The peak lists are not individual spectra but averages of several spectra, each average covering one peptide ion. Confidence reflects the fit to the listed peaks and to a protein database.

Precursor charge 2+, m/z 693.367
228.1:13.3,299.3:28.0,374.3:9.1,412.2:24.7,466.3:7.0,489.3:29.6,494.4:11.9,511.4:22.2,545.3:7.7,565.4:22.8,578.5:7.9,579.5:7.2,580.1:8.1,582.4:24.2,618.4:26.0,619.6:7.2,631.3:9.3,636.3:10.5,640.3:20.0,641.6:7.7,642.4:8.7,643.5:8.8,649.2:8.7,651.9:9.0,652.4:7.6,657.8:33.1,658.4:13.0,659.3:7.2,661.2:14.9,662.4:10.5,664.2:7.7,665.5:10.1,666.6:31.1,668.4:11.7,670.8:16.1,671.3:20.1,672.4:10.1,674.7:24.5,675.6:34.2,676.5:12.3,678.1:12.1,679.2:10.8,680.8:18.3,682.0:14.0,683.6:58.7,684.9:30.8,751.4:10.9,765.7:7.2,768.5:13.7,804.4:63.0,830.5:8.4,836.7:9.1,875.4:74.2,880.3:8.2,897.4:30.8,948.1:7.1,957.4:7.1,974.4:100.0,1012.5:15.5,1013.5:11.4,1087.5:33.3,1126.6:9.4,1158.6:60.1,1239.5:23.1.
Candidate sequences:
1. NIAIVADAEDNLK - 99%
Molecular formula: C59H100N16O22
Calculated monoisotopic mass: 1384.7198 Da
Peak labels:
228.1:13.3 [b2],299.3:28.0 [b3],374.3:9.1 [y3],412.2:24.7 [b4],466.3:7.0 [unassigned],489.3:29.6 [y4],494.4:11.9 [b5-NH3],511.4:22.2 [b5],545.3:7.7 [unassigned],565.4:22.8 [b6-NH3],578.5:7.9 [unassigned],579.5:7.2 [unassigned],580.1:8.1 [y11(2+)],582.4:24.2 [b6],618.4:26.0 [y5],619.6:7.2 [y5+i],631.3:9.3 [unassigned],636.3:10.5 [y12(2+)],640.3:20.0 [unassigned],641.6:7.7 [unassigned],642.4:8.7 [unassigned],643.5:8.8 [unassigned],649.2:8.7 [unassigned],651.9:9.0 [unassigned],652.4:7.6 [unassigned],657.8:33.1 [unassigned],658.4:13.0 [unassigned],659.3:7.2 [unassigned],661.2:14.9 [unassigned],662.4:10.5 [unassigned],664.2:7.7 [unassigned],665.5:10.1 [unassigned],666.6:31.1 [unassigned],668.4:11.7 [unassigned],670.8:16.1 [unassigned],671.3:20.1 [y6-H2O],672.4:10.1 [y6-H2O+i],674.7:24.5 [unassigned],675.6:34.2 [unassigned],676.5:12.3 [unassigned],678.1:12.1 [unassigned],679.2:10.8 [unassigned],680.8:18.3 [unassigned],682.0:14.0 [unassigned],683.6:58.7 [unassigned],684.9:30.8 [unassigned],751.4:10.9 [b8-NH3],765.7:7.2 [unassigned],768.5:13.7 [b8],804.4:63.0 [y7],830.5:8.4 [unassigned],836.7:9.1 [unassigned],875.4:74.2 [y8],880.3:8.2 [b9-NH3],897.4:30.8 [b9],948.1:7.1 [unassigned],957.4:7.1 [y9-NH3],974.4:100.0 [y9],1012.5:15.5 [b10],1013.5:11.4 [b10+i],1087.5:33.3 [y10],1126.6:9.4 [b11],1158.6:60.1 [y11],1239.5:23.1 [b12].

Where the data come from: Sample organism: Schizosaccharomyces pombe. Fragmentation method: CID. Fragment tolerance: 0.5 m/z.